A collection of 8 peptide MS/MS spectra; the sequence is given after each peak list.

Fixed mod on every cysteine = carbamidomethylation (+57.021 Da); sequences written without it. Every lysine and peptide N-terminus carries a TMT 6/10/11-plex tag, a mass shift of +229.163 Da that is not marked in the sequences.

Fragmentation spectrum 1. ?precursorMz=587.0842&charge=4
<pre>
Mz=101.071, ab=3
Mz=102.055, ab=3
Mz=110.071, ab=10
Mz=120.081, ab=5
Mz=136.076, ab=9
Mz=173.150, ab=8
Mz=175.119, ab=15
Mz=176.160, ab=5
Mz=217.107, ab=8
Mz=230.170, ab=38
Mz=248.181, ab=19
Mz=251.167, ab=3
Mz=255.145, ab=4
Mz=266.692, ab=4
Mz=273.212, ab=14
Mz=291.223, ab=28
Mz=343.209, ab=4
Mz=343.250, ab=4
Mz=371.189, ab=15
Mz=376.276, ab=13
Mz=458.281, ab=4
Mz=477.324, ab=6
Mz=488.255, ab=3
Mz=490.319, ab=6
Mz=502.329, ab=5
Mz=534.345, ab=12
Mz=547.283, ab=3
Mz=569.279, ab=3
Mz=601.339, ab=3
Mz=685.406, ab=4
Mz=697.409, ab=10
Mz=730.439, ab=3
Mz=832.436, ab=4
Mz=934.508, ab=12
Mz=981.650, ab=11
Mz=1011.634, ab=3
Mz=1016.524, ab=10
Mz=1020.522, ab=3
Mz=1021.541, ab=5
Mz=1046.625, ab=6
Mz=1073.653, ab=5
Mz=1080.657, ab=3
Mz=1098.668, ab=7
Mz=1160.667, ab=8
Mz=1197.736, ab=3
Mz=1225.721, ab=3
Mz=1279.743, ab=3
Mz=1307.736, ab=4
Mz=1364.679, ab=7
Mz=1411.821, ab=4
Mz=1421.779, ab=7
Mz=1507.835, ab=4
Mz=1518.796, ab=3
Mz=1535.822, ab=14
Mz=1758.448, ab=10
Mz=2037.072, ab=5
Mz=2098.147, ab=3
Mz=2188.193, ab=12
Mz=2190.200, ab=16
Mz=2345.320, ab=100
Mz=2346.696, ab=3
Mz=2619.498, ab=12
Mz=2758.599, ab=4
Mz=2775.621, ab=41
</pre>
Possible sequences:
1. ETTQKNFNNLYGTK (confidence 99%)
Annotation: y1 376.276, y2 477.324, y3 534.345, y4 697.409, b5 1046.625, b6 1160.667, b7 1307.736, b8 1421.779, b9 1535.822, b9-NH3 1518.796, a7 1279.743, a9 1507.835, precursor 2345.320, imm. Q 101.071, imm. E 102.055, imm. F 120.081, imm. Y 136.076, intact tag 230.170

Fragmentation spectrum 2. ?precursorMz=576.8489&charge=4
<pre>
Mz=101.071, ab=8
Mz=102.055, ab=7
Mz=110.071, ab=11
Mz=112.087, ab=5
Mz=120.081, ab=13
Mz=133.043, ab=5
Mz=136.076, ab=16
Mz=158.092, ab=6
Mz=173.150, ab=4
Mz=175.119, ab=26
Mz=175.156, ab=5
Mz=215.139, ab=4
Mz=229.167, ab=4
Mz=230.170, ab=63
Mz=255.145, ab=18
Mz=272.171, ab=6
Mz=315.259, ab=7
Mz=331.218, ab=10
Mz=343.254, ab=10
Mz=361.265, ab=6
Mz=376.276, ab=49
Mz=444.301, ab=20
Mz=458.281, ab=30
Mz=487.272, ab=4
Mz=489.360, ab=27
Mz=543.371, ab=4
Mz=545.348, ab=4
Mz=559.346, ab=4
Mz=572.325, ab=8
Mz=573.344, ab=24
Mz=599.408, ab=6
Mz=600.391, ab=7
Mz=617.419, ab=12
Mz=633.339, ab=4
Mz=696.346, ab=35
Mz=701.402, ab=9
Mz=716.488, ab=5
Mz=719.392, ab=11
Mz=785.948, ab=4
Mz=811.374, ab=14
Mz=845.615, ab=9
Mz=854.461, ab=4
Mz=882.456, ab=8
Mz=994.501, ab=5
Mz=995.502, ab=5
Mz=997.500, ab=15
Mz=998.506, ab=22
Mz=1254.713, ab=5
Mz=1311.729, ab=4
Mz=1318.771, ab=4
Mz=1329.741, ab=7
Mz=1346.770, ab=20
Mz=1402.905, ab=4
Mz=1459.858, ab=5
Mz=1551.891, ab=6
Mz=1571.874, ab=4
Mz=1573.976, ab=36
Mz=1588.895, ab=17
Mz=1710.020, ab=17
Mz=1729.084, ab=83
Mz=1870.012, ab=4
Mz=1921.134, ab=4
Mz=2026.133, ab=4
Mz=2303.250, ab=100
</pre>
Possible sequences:
1. TLEQSNSKLEVQIK (confidence 99%)
Annotation: y1 376.276, y2 489.360, y3 617.419, y4 716.488, y8 1402.905, b1 331.218, b2 444.301, b3 573.344, b4 701.402, b8 1346.770, b9 1459.858, b10 1588.895, y3-H2O 599.408, y3-NH3 600.391, b8-NH3 1329.741, b10-NH3 1571.874, b10-H2O^2 785.948, a3 545.348, a8 1318.771, imm. Q 101.071, imm. E 102.055, intact tag 230.170

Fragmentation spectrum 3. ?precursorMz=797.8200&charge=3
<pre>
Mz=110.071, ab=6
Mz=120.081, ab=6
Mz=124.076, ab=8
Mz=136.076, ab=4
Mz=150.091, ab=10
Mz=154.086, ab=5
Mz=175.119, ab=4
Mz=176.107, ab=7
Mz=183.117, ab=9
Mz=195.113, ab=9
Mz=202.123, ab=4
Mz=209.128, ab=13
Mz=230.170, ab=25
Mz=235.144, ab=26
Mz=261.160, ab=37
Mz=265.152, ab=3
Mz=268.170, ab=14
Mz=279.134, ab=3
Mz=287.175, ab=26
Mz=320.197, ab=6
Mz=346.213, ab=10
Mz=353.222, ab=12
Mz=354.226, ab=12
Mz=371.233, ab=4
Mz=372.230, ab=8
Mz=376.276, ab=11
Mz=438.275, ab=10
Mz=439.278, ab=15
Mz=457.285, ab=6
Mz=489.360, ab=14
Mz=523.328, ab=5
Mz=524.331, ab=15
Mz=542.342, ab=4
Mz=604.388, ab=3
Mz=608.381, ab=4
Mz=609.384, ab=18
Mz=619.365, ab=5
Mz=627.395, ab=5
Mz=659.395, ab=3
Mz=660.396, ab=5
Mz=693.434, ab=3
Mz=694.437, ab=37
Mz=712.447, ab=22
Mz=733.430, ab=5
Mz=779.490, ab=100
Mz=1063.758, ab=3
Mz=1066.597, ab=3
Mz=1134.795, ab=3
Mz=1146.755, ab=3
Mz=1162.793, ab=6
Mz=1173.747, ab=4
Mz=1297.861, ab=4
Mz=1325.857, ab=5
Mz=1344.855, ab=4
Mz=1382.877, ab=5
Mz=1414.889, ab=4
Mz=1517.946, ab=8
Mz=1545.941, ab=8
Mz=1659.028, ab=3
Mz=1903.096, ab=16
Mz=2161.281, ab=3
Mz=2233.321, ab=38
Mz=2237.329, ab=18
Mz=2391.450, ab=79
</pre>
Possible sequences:
1. KKFAYGYIEDLK (confidence 90%)
Annotation: y1 376.276, y2 489.360, y3 604.388, y4 733.430, y7 1066.597, b4 1162.793, b5 1325.857, b6 1382.877, b7 1545.941, b8 1659.028, b10 1903.096, a3 1063.758, a4 1134.795, a5 1297.861, a7 1517.946, precursor 2391.450, imm. F 120.081, imm. Y 136.076, intact tag 230.170

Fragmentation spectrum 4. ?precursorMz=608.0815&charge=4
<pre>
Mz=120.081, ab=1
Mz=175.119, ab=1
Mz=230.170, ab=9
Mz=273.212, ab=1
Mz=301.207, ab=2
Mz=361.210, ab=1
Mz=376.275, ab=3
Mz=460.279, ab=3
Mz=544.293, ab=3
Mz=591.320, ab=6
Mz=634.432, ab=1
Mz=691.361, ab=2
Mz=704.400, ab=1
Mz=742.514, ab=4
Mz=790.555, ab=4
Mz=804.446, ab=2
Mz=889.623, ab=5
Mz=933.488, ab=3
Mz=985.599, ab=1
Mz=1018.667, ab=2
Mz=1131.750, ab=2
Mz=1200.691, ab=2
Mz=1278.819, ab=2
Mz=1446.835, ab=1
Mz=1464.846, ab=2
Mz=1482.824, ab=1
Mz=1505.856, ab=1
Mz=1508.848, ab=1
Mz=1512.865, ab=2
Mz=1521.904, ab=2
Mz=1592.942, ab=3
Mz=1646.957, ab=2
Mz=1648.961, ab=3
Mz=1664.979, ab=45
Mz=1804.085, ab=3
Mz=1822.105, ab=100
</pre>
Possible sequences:
1. MVMIQDGPQNTGADKPLR (confidence 90%)
Annotation: y1 175.119, y4 742.514, y7 985.599, y9 1200.691, y12 1482.824, b1 361.210, b2 460.279, b3 591.320, b4 704.400, intact tag 230.170

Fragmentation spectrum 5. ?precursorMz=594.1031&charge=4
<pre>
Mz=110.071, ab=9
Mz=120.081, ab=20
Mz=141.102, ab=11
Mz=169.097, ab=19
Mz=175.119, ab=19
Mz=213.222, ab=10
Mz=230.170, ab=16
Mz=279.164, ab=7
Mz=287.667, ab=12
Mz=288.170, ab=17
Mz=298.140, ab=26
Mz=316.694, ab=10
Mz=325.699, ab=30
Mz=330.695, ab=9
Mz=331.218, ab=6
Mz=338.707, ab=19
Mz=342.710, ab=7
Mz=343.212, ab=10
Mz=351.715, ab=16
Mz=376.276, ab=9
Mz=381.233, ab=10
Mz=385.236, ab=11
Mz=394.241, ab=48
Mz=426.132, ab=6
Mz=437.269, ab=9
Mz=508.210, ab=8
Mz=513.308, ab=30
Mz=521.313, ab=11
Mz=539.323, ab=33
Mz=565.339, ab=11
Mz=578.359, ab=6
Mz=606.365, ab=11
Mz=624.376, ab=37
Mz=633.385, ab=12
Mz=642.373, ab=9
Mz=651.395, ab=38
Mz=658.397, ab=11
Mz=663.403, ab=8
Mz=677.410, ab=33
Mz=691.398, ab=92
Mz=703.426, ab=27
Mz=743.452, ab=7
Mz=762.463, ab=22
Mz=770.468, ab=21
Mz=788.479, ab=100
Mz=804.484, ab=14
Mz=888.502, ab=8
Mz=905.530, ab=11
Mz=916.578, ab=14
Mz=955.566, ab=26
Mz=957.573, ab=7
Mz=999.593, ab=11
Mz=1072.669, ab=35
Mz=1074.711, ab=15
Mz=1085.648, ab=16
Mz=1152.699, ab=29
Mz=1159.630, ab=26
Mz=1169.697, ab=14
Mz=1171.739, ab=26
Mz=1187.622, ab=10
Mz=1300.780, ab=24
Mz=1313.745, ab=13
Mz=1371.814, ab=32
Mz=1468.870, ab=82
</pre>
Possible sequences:
1. TFVNITPAEVGVLVGKDR (confidence 99%)
Annotation: y1 175.119, y6 916.578, y8 1072.669, y9 1171.739, y10 1300.780, y11 1371.814, y12 1468.870, b1 331.218, b4 691.398, b5 804.484, b6 905.530, y11-H2O^2 677.410, b6-NH3 888.502, a4 663.403, internal-PAE 298.140, imm. F 120.081, intact tag 230.170

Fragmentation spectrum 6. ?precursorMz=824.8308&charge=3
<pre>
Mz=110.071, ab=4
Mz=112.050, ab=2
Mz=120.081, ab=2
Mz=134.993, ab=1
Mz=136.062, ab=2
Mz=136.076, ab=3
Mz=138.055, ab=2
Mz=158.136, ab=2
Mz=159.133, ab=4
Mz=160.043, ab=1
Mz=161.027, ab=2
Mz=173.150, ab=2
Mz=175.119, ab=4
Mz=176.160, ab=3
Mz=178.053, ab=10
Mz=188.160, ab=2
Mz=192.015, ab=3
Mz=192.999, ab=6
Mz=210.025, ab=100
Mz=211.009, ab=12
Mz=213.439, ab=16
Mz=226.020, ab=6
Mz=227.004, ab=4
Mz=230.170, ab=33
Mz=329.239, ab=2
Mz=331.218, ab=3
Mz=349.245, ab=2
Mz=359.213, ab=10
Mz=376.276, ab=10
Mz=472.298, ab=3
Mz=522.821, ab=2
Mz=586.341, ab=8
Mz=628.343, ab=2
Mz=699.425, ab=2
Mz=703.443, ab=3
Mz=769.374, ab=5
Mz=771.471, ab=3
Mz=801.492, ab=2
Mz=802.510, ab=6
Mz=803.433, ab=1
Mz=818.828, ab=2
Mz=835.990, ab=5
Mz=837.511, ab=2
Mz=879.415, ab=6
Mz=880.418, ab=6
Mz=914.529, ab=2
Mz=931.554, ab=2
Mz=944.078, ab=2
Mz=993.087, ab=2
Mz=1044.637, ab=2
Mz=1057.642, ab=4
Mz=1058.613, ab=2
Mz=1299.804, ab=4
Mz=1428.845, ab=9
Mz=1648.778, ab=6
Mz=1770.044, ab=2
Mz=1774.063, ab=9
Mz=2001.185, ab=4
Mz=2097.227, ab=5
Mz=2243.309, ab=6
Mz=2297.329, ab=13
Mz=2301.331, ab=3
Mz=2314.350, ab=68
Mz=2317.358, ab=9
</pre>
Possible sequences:
1. ELNITAAKEIEVGGGRK (confidence 99%)
Annotation: y1 376.276, y5 703.443, y6 802.510, y7 931.554, y8 1044.637, y8^2 522.821, y11^2 801.492, y13 1774.063, y14^2 944.078, y15 2001.185, y16^2 1057.642, b1 359.213, b2 472.298, b3 586.341, b4 699.425, b8 1299.804, b9 1428.845, b10^2 771.471, b11^2 835.990, b12 1770.044, b16 2097.227, y7-NH3 914.529, a1 331.218, precursor-H2O^3 818.828, intact tag 230.170

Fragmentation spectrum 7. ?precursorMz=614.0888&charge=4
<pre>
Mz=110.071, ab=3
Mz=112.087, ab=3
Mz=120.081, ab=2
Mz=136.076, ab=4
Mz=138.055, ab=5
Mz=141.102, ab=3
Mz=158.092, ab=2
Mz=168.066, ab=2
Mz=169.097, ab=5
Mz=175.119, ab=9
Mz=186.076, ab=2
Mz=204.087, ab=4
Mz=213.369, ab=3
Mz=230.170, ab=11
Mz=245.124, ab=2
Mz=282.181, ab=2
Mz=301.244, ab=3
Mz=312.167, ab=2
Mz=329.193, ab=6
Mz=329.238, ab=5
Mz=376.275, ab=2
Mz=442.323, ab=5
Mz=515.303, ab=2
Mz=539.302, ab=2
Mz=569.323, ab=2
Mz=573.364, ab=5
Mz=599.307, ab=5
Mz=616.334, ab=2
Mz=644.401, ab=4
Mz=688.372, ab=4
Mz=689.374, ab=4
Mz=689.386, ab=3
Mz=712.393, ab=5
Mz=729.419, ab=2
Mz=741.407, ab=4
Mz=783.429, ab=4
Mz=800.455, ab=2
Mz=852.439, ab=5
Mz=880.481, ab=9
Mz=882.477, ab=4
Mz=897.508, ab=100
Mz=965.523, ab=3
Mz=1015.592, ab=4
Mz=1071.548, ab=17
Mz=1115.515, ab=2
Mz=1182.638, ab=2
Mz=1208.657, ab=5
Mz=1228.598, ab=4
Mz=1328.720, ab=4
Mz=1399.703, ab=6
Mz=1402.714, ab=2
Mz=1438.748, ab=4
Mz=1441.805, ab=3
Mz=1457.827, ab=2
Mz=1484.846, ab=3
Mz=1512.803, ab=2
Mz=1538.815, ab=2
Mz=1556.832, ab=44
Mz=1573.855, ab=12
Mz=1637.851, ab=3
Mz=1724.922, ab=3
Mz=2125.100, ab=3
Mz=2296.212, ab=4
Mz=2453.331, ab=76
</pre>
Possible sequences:
1. VLMATNRPDTLDPALMRPGR (confidence 99%)
Annotation: y1 175.119, y3 329.193, y5 616.334, y6 729.419, y7 800.455, y8 897.508, y13 1438.748, y19 2125.100, b1 329.238, b2 442.323, b3 573.364, b4 644.401, b7 1015.592, b10 1328.720, b11 1441.805, b12 1556.832, b14 1724.922, b18^3 741.407, y1-NH3 158.092, y3-NH3 312.167, y5-NH3 599.307, y6-NH3 712.393, y7-NH3 783.429, y8-NH3 880.481, y11-H2O 1208.657, b12-H2O 1538.815, a1 301.244, precursor 2453.331, internal-PA-CO 141.102, internal-PA 169.097, internal-PAL 282.181, internal-PALMR 569.323, imm. R-NH3 112.087, intact tag 230.170

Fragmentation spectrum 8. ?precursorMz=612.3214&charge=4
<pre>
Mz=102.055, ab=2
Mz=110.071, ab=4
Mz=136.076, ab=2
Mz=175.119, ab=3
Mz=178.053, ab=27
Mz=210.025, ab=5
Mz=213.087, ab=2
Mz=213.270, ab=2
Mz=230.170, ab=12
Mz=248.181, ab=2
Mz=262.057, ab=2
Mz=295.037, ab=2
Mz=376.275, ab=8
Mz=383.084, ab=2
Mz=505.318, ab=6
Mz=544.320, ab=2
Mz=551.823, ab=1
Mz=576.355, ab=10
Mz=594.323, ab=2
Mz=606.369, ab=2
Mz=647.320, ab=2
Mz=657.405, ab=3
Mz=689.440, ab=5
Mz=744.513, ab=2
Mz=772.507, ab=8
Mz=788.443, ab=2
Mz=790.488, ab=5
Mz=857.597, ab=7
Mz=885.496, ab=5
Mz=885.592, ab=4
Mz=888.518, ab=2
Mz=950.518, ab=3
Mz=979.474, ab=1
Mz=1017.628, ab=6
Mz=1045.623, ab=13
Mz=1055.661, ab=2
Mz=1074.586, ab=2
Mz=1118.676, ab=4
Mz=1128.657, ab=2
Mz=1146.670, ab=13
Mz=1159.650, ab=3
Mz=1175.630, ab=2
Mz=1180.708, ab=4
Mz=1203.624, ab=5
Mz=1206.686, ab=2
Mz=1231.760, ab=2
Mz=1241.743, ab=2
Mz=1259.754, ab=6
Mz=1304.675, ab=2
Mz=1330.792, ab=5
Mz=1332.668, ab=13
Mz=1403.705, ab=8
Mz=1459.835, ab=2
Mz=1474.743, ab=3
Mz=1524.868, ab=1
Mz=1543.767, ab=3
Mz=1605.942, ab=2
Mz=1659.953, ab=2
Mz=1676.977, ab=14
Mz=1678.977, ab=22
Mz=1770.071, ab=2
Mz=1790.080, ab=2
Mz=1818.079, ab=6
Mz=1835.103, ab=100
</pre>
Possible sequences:
1. GKEDEGEEAASPMLQIQR (confidence 90%)
Annotation: y1 175.119, y4 544.320, y5 657.405, y6 788.443, y7 885.496, b4 888.518, b6 1074.586, b7 1203.624, b8 1332.668, b9 1403.705, b10 1474.743, b11-H2O 1543.767, a7 1175.630, a8 1304.675, imm. E 102.055, intact tag 230.170

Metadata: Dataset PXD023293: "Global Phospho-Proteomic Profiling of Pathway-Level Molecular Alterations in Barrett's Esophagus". The sample was obtained from Homo sapiens. Enzyme: trypsin. Which instrument? Q Exactive HF-X. Fragment m/z values are singly charged equivalents where a charge could be assigned, and as recorded otherwise.